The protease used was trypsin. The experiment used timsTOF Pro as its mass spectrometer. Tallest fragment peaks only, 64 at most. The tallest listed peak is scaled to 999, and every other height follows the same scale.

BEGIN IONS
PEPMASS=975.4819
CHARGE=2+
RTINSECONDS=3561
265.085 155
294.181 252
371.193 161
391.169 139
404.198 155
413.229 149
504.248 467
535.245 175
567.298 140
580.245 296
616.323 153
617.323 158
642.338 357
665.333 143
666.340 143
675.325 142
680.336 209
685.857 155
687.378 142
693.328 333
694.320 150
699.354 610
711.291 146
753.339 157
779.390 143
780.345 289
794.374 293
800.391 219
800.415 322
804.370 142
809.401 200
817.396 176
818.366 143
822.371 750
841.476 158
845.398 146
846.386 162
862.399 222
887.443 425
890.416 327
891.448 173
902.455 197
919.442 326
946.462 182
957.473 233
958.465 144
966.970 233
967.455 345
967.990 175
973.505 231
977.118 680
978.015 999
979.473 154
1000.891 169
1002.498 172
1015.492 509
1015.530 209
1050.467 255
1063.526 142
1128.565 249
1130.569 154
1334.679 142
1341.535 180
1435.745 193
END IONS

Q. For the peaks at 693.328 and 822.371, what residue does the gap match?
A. Spacing 129.043 -> glutamate (E), residue mass 129.043.

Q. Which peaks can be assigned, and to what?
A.
294.181 → y2
642.338 → y5
699.354 → y6
800.415 → y7
887.443 → y8
1015.492 → y9
1128.565 → y10
685.857 → y12++
890.416 → y15++
580.245 → b5
693.328 → b6
822.371 → b7
1063.526 → b9
413.229 → y3-H2O
800.391 → y14-NH3++
675.325 → b6-H2O
804.370 → b7-H2O
665.333 → a6
794.374 → a7
966.970 → prec-NH3++
371.193 → internal EIQ

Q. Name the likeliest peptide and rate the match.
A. LGYDMLEIQSTGPNHFK, probability 0.99

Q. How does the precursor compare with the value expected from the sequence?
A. Theoretical m/z 975.4749; mass error +7.1 ppm.

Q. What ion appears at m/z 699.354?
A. m/z 699.354 is labelled y6, which refers to the last 6 residues (GPNHFK), charge 1+.

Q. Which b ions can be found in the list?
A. b5, b6, b7 and b9.